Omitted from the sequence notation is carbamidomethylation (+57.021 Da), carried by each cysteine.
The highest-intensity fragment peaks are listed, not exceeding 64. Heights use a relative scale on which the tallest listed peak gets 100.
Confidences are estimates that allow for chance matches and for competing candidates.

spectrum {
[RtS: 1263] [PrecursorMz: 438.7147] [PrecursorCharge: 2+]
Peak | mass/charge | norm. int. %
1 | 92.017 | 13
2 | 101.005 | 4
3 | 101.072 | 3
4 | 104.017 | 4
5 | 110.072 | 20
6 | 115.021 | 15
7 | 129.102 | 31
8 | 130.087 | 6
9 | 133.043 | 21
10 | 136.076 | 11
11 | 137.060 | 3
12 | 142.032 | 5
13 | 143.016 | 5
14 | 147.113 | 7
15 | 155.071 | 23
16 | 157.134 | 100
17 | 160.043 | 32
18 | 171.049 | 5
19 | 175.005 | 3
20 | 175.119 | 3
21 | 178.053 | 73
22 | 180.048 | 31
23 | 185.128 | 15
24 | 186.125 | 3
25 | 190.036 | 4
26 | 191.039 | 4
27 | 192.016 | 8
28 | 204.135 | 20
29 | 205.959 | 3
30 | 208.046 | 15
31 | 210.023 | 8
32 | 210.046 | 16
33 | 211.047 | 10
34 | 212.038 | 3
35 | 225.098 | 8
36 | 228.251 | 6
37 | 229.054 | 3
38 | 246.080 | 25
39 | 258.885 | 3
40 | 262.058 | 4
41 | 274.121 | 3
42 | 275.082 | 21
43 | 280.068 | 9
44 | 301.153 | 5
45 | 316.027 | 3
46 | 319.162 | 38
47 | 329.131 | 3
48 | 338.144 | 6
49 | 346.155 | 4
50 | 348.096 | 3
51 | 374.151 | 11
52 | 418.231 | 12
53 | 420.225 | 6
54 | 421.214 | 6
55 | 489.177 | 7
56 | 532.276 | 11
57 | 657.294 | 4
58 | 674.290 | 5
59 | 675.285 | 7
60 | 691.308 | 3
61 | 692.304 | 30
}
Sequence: AICNVN(deam)GK
P(correct): 0.99
Calculated mass: 875.4171 Da | Error: -2.6 ppm | Share of listed intensity explained: 42% | Residues whose order the peaks leave open: A1-I2
Peak assignments:
| m/z | ion |
|---|---|
| 129.10 | y1-H2O |
| 130.09 | y1-NH3 |
| 133.04 | imm. C(cam) |
| 147.11 | y1 |
| 157.13 | a2 |
| 185.13 | b2 |
| 186.13 | y2-H2O |
| 204.14 | y2 |
| 301.15 | y3-H2O |
| 319.16 | y3 |
| 338.14 | y6-NH3++ |
| 374.15 | int. CNV |
| 418.23 | y4 |
| 489.18 | int. CNVN(deam) |
| 532.28 | y5 |
| 692.30 | y6 |

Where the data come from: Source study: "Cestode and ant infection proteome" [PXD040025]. Sample source (organism): Temnothorax nylanderi. The proteins were cleaved with trypsin. Acquired on Q Exactive HF with HCD.